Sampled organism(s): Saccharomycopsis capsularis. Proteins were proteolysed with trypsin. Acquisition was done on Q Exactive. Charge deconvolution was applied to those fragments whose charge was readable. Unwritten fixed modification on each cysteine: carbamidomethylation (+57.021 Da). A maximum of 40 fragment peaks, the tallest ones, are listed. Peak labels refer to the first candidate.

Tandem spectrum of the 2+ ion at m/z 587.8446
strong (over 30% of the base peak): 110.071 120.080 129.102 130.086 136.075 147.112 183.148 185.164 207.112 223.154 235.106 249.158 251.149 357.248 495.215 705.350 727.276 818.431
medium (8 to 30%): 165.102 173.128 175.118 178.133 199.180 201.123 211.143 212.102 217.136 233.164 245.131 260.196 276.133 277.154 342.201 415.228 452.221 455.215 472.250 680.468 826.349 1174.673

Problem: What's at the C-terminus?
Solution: K = lysine.

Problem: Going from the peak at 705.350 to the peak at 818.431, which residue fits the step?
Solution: The residue matching the gap of 113.081 is leucine or isoleucine (L/I), residue mass 113.084.

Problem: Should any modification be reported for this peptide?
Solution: No reportable modification.

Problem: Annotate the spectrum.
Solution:
mz,ion
147.11,y1+ +K
260.20,y2+ +L
357.25,y3+ +P
680.47,y6+ +PII
251.15,b2+ +HI
495.22,b4+ +ED
705.35,b6+ +PI
818.43,b7+ +I
129.10,y1-H2O+
130.09,y1-NH3+
223.15,a2+
1174.67,p+
455.22,IEDP internal
110.07,immonium H

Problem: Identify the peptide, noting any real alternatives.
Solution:
1. HIEDPIIPLK, 99%

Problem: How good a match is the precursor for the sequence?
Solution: Computed m/z 587.8452, giving -0.9 ppm error.

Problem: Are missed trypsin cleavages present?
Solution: None present.